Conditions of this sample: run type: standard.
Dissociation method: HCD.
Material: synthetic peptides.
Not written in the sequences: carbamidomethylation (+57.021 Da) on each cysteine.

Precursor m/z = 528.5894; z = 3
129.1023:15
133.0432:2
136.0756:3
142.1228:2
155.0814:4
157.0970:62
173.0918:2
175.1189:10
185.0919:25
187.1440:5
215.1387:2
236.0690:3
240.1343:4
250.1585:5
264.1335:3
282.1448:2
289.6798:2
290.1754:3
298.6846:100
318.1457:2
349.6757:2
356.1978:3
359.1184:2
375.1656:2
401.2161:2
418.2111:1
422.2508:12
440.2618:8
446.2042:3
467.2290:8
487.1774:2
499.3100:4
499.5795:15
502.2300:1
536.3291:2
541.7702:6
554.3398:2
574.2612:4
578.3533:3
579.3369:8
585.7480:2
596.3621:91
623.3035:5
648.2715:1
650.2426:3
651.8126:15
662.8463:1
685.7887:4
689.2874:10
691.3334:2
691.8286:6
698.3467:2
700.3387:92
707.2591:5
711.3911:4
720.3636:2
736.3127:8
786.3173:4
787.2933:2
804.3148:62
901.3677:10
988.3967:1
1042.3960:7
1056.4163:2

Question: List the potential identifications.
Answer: SPPGYGAQDDPPARR (99%)

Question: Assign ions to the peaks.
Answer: y1 = 175.1189; y4 = 499.3100; y4++ = 250.1585; y5 = 596.3621; y5++ = 298.6846; y6 = 711.3911; y6++ = 356.1978; y10++ = 541.7702; y11++ = 623.3035; y12++ = 651.8126; y13++ = 700.3387; y13+++ = 467.2290; y14+++ = 499.5795; b2 = 185.0919; b3 = 282.1448; b5 = 502.2300; b10 = 988.3967; y5-NH3 = 579.3369; y13-H2O++ = 691.3334; y13-NH3++ = 691.8286; b3-H2O = 264.1335; a2 = 157.0970; int PG = 155.0814; int PGY = 318.1457; int QDD = 359.1184; int PGYG = 375.1656; int PPAR = 422.2508; int PGYGA = 446.2042; int PGYGAQ = 574.2612; Imm-Y = 136.0756